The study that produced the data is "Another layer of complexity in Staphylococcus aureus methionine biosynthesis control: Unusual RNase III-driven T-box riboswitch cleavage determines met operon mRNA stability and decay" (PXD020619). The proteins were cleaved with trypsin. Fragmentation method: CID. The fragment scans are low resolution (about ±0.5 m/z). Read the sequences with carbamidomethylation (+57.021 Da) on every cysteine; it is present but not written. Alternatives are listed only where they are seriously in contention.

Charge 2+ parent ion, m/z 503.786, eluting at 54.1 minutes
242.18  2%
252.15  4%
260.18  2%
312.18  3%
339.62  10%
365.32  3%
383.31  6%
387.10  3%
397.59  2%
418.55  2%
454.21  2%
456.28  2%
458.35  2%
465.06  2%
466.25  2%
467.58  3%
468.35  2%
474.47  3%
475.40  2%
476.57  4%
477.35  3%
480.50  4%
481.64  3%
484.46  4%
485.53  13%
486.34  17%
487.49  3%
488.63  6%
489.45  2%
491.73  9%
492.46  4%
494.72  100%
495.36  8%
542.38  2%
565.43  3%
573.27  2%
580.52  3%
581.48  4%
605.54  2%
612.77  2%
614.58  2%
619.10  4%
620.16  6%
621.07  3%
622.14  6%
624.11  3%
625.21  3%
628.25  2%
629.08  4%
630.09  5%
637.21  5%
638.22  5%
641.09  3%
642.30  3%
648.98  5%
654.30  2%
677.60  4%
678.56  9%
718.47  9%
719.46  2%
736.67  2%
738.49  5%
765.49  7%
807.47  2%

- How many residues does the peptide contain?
  Its length is 9 residues.

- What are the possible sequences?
  QLSPTDLPK(+8.01) [99%]

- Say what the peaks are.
  b2 at 242.18, b3-NH3 at 312.18, y3 at 365.32, y4 at 480.50, p-H2O++ at 494.72, y5 at 581.48, y6 at 678.56, b7-NH3 at 738.49, y7 at 765.49

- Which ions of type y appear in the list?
  y3, y4, y5, y6 and y7.